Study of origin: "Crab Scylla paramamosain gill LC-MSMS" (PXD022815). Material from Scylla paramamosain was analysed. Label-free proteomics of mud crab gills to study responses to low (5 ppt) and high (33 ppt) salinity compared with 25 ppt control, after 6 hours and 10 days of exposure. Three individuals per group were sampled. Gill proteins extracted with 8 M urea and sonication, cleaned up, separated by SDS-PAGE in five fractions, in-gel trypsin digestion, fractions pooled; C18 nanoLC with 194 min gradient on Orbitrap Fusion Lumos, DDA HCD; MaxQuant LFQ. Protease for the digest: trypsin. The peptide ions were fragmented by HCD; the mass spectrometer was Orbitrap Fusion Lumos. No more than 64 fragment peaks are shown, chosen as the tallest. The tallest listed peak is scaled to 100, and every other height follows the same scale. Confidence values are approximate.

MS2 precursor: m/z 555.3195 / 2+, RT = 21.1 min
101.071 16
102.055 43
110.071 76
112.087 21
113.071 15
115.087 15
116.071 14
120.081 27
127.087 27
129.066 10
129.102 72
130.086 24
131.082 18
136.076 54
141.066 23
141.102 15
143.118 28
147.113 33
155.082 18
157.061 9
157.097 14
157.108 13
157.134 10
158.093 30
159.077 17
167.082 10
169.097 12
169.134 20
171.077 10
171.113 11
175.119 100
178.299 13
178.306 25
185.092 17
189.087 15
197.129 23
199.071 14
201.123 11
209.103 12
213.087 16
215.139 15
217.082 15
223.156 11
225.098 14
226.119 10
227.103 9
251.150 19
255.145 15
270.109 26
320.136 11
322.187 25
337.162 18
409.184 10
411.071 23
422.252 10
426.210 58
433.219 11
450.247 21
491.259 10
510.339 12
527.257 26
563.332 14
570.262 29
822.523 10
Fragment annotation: y1 +K at 147.11; y4 +HLI at 510.34; y7 +IQA at 822.52; b2 +AS at 159.08; y1-H2O at 129.10; y1-NH3 at 130.09; b2-H2O at 141.07; b3-H2O at 270.11; a2 at 131.08; Imm-Q at 101.07; Imm-E at 102.06; Imm-H at 110.07
Best candidate: ASEIQAHLIK
Estimated confidence: high
Calculated monoisotopic mass: 1108.6241 Da | Error: +0.4 ppm | Backbone bonds with an ion: 4 of 9 | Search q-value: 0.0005 | Neutral mass: 1108.624 Da | Residues whose order the peaks leave open: A1-S2, I4-A6, H7-I9